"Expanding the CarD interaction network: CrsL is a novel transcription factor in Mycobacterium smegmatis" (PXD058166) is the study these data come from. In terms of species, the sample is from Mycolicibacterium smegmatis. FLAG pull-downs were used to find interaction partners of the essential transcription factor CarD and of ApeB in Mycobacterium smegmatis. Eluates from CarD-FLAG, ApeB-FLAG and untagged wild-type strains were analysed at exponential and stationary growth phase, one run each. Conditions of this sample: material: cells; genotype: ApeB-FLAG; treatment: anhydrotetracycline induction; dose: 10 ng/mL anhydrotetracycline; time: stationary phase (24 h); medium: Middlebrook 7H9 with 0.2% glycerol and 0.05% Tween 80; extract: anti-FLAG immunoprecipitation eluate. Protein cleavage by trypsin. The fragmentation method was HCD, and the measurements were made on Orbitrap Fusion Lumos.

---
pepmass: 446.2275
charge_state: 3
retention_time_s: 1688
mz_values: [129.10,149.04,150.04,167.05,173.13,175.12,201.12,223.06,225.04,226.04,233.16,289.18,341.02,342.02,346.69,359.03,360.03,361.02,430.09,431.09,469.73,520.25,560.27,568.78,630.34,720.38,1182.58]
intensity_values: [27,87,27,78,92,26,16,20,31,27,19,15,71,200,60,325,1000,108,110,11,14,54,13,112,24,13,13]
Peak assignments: 175.12 y1 | 289.18 y4²⁺ | 346.69 y5²⁺ | 469.73 y7²⁺ | 520.25 y8²⁺ | 568.78 y9²⁺ | 201.12 b2 | 560.27 y9-NH3²⁺ | 173.13 a2
Proposed peptide: TVPTMDDRFVR
Assignment confidence: 0.98
Modifications: none
Formula: C57H93N17O18S
Calculated monoisotopic mass: 1335.6605 Da
Error: +0.1 ppm
Share of listed intensity explained: 16%
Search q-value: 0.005
From protein: Nitrilase/cyanide hydratase and apolipoprotein N-acyltransferase (MSMEG_3347, A0QXL6)
Residues: 47-57
Taxon: Mycolicibacterium smegmatis
Peptide ends: one end was not made by the enzyme